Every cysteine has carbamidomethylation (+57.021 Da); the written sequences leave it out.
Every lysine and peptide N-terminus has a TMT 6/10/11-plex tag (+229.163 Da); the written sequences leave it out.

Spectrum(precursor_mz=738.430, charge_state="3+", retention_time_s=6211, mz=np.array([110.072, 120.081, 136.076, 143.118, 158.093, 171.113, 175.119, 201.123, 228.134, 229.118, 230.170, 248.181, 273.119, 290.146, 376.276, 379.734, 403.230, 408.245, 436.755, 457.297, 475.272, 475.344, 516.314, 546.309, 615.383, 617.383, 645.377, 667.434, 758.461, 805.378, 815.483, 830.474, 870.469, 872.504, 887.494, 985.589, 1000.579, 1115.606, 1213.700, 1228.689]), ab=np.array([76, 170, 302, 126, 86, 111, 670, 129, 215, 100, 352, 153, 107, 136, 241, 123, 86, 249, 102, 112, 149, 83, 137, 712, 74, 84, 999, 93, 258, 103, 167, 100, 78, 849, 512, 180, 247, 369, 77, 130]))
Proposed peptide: SSAAVLGGLIDIGNTVLLDR (0.99)
Formula: C94[13C]4H170N25[15N]O31 | Calculated mass: 2212.2630 Da | Explained intensity: 80% | Cleavages seen: 16 of 19 | Neutral mass: 2212.268 Da
Identified fragments:
- 143.118: int. AV-CO
- 158.093: y1-NH3
- 171.113: int. AV
- 175.119: y1
- 201.123: int. TV
- 228.134: int. LGG
- 229.118: int. ID
- 230.170: cleaved tag
- 273.119: y2-NH3
- 290.146: y2
- 403.230: y3
- 475.272: b3
- 516.314: y4
- 546.309: b4
- 615.383: y5
- 617.383: a5
- 645.377: b5
- 758.461: b6
- 815.483: b7
- 830.474: y7
- 870.469: y8-NH3
- 872.504: b8
- 887.494: y8
- 985.589: b9
- 1000.579: y9
- 1115.606: y10
- 1213.700: b11
- 1228.689: y11

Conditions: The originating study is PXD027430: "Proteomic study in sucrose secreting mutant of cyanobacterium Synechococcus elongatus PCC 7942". Organism: Synechococcus elongatus PCC 7942 = FACHB-805. Sample conditions: strain: PCC 7942. Enzyme used for proteolysis: trypsin. The data come from Q Exactive HF.